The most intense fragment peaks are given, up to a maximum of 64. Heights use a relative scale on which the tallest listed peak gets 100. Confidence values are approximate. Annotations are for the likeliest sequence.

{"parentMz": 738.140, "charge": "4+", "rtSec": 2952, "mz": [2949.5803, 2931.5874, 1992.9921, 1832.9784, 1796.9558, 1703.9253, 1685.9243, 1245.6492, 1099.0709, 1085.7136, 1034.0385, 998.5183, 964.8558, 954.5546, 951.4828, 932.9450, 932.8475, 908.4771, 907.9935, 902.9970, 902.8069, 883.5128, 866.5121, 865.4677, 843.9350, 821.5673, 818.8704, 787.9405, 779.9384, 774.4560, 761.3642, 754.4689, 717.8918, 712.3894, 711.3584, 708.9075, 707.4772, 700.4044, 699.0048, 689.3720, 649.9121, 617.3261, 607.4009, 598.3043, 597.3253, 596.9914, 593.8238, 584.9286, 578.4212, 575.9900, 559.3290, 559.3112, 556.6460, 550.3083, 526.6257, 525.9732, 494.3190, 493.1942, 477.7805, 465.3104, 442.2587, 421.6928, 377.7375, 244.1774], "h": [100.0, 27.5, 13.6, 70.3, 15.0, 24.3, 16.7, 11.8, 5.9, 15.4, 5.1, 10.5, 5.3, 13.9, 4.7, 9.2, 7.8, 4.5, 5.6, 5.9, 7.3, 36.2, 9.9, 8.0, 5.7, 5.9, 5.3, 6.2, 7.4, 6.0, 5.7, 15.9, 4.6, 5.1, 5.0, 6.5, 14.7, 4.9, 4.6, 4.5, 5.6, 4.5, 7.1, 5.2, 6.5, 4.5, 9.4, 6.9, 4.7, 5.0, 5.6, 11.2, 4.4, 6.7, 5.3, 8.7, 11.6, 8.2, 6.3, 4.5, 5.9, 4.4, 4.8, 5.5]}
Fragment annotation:
m/z 494.3190: y4
m/z 607.4009: y5
m/z 754.4689: y6
m/z 377.7375: y6^2+
m/z 883.5128: y7
m/z 442.2587: y7^2+
m/z 954.5546: y8
m/z 477.7805: y8^2+
m/z 559.3112: y9^2+
m/z 932.9450: y16^2+
m/z 1992.9921: y17
m/z 1085.7136: b9
m/z 708.9075: b12^2+
m/z 787.9405: b14^2+
m/z 1703.9253: b15
m/z 1832.9784: b16
m/z 998.5183: b17^2+
m/z 1034.0385: b18^2+
m/z 902.8069: b23^3+
m/z 550.3083: y9-H2O^2+
m/z 700.4044: b12-NH3^2+
m/z 1685.9243: b15-H2O
m/z 907.9935: b16-H2O^2+
m/z 908.4771: b16-NH3^2+
m/z 2949.5803: parent
m/z 493.1942: internal EEYA
Candidate: RPLVLQLHKTDDGTEEYAEFLHLPK 0.90
Molecular formula: C134H209N35O40
Cleavages seen: 12 of 24
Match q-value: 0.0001
Measured neutral mass: 2948.531 Da

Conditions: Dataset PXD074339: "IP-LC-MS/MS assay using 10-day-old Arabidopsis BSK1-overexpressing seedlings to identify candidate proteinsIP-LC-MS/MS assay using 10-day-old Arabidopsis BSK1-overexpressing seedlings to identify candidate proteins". The biological material was derived from Arabidopsis thaliana. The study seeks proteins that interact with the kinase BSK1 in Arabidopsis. Sample details: material: seedlings; time: 10 days; extract: anti-GFP immunoprecipitation. Proteolysis: trypsin. Fragment spectra were generated by CID and measured on timsTOF Pro.